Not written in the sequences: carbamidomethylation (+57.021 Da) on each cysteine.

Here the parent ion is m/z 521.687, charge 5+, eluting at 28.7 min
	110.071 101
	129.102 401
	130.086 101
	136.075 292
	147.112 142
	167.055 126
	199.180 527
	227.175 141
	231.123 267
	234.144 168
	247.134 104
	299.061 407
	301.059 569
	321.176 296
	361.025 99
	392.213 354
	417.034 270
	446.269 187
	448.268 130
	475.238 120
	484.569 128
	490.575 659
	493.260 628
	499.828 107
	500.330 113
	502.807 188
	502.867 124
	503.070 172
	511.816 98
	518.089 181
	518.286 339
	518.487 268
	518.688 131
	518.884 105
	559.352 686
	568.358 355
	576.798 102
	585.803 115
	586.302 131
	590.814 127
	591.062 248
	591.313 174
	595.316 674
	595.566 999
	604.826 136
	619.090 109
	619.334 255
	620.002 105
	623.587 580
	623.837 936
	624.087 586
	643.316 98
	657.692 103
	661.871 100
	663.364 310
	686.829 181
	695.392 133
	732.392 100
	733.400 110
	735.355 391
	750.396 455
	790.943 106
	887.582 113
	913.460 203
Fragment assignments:
| m/z | ion |
|---|---|
| 147.112 | y1 |
| 234.144 | y2 |
| 321.176 | y3 |
| 392.213 | y4 |
| 493.260 | y5 |
| 247.134 | y5 2+ |
| 663.364 | y7 |
| 750.396 | y8 |
| 913.460 | y9 |
| 585.803 | y11 2+ |
| 643.316 | y12 2+ |
| 686.829 | y13 2+ |
| 735.355 | y14 2+ |
| 490.575 | y14 3+ |
| 227.175 | b2 |
| 499.828 | b8 2+ |
| 568.358 | b9 2+ |
| 129.102 | y1-H2O |
| 130.086 | y1-NH3 |
| 732.392 | y8-H2O |
| 576.798 | y11-H2O 2+ |
| 559.352 | b9-H2O 2+ |
| 199.180 | a2 |
| 518.089 | parent-H2O 5+ |
| 518.286 | parent-NH3 5+ |
| 448.268 | internal YRK |
| 110.071 | Imm-H |
| 136.075 | Imm-Y |
| 500.330 | b8 2+ M+1 |
| 518.487 | parent-NH3 5+ M+1 |
| 518.688 | parent-NH3 5+ M+2 |
| 518.884 | parent-NH3 5+ M+3 |
| 586.302 | y11 2+ M+1 |
Sequence: IIYRKPVKHPSDEKYSGLTASSK (0.99)
Mods: none
Molecular formula: C117H190N32O35
Intensity explained: 50%
Bonds covered: 14 of 22
Protein match: Uncharacterized protein KIAA1143 (KIAA1143, Q96AT1)
Location: 95-117
Taxon: Homo sapiens
Precursor neutral mass: 2603.399 Da
Residues whose order the peaks leave open: Y3-K8, E13-K14, G17-L18

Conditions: The origin of the sample is Homo sapiens. Digestion was done with trypsin. Which fragmentation method? HCD.